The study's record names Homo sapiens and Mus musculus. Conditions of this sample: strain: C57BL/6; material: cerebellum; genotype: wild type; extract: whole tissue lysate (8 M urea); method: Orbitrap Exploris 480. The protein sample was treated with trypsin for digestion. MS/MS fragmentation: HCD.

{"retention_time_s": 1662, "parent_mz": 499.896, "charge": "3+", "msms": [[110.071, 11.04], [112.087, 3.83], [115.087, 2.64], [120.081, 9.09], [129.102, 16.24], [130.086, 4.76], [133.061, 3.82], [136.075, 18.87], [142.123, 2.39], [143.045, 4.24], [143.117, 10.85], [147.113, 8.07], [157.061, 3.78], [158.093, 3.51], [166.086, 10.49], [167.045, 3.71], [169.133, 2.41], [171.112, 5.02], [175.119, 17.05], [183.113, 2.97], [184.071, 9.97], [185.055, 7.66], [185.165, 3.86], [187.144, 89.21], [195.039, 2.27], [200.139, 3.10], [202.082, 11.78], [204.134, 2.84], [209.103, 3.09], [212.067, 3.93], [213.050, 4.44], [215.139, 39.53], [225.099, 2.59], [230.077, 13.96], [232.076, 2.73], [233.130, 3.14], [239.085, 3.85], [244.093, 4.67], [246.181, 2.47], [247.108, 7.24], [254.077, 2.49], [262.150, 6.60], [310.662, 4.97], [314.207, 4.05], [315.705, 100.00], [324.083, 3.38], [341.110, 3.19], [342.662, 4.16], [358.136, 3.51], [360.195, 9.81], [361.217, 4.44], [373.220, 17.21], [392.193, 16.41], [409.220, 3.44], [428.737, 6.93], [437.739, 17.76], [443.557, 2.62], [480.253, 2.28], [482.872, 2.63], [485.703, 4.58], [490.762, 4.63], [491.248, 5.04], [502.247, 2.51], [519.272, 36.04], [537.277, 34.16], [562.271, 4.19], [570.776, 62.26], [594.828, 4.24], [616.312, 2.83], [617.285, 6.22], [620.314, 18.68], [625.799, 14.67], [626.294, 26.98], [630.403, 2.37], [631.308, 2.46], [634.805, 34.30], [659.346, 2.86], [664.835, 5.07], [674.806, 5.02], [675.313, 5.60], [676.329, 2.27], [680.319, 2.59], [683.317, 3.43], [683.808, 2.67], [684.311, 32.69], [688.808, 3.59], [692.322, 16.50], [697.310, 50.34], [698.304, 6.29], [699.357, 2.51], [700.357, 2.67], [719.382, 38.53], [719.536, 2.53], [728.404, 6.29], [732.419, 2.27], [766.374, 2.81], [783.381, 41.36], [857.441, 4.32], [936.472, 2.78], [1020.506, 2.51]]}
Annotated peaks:
175.119 y1
262.150 y2
361.217 y3
630.403 y5
315.705 y5++
373.220 y6++
437.739 y7++
519.272 y8++
570.776 y9++
634.805 y10++
692.322 y11++
230.077 b2
358.136 b3
158.093 y1-NH3
728.404 y6-NH3
857.441 y7-NH3
428.737 y7-H2O++
1020.506 y8-NH3
625.799 y10-H2O++
626.294 y10-NH3++
683.317 y11-H2O++
683.808 y11-NH3++
212.067 b2-H2O
213.050 b2-NH3
341.110 b3-NH3
202.082 a2
232.076 internal QC
244.093 internal DQ
112.087 immonium R-NH3
136.075 immonium Y
Best candidate: NDQCYEDIRVSR
Estimated probability: 99%
Runners-up: none
Chemical formula: C60H96N20O23S
Calculated monoisotopic mass: 1496.6678 Da
Cleavages seen: 10 of 11
Residues the ladder does not order: I8-R9